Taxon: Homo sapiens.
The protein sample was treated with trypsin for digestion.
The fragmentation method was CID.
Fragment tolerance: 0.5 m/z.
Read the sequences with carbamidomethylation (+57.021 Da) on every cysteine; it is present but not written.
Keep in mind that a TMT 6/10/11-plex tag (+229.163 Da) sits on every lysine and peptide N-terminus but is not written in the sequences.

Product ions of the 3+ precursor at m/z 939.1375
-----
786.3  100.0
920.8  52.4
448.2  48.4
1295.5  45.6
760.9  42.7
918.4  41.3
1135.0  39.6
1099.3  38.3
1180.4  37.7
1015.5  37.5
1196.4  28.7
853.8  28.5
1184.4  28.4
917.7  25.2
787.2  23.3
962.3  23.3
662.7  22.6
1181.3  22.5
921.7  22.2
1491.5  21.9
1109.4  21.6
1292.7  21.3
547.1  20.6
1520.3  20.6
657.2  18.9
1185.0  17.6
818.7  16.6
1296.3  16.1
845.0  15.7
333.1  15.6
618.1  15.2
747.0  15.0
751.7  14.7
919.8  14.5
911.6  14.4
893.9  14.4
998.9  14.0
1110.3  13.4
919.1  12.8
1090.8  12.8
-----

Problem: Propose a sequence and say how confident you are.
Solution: GALADEPPSLDPVQSFSQEAVDTGR (99%)

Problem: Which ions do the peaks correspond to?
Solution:
- 333.1: y3
- 448.2: y4
- 547.1: y5
- 618.1: y6
- 747.0: y7
- 962.3: y9
- 1109.4: y10
- 1196.4: y11
- 662.7: y12²⁺
- 760.9: y14²⁺
- 818.7: y15²⁺
- 918.4: y17²⁺
- 1015.5: y19²⁺
- 657.2: b5
- 786.3: b6
- 1180.4: b10
- 1295.5: b11
- 1491.5: b13
- 853.8: b15²⁺
- 1099.3: b19²⁺
- 1135.0: b20²⁺
- 1184.4: b21²⁺
- 1292.7: b23²⁺
- 751.7: y14-H2O²⁺
- 845.0: b15-H2O²⁺
- 787.2: b6 13C
- 1110.3: y10 13C
- 1181.3: b10 13C